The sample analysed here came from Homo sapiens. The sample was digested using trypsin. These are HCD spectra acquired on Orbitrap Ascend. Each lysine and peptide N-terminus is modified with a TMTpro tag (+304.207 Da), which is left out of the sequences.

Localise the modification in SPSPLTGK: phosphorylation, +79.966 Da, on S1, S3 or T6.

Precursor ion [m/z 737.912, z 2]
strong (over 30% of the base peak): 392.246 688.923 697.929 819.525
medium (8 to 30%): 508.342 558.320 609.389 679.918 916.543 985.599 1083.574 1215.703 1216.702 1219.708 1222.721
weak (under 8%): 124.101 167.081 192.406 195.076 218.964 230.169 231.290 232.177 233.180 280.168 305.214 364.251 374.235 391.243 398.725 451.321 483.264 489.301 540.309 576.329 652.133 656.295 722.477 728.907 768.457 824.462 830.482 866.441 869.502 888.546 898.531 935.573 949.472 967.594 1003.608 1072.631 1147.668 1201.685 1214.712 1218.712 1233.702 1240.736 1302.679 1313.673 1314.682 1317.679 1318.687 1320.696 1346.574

The evidence from b1+ at 392.246, b2+ at 489.301 and y7+ at 1083.574 fits S3 and not S1. Ion evidence (y3+ at 609.389, y4+ at 722.477 and y5+ at 819.525) fits S3, not T6. The location is S3: SPS[+79.9663]PLTGK.

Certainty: 0.99
Fragment ions:
precursor-H3PO4++ 688.923
b1+ 392.246
y5+ 819.525
b3-H3PO4+ 558.320
y7-H3PO4+ 985.599
y3+ 609.389
y2+ 508.342
y7+ 1083.574
whole tag 305.214
y1+ 451.321
a1+ 364.251
precursor-H2O++ 728.907
b5-H3PO4+ 768.457
y6-H3PO4+ 888.546
b6-H2O+ 949.472
y4+ 722.477
b6-H3PO4+ 869.502
b3+ 656.295
b5+ 866.441
b2+ 489.301